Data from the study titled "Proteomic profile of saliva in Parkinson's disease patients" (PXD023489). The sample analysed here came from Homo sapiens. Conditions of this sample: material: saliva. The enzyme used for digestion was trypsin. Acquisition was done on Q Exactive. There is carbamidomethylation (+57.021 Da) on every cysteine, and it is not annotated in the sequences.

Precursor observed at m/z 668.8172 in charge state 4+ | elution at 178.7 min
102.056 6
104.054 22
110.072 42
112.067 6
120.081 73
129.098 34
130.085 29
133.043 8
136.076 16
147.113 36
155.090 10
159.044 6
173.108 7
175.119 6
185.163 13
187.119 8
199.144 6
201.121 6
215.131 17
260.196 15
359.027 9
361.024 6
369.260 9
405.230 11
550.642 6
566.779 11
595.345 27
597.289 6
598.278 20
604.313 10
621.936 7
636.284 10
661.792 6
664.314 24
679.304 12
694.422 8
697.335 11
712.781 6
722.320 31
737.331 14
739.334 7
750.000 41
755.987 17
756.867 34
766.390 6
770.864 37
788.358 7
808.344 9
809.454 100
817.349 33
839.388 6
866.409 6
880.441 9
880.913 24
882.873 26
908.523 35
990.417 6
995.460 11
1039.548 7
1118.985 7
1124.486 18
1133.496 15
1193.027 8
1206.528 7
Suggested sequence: no peptide assigned
Measured neutral mass: 2671.240 Da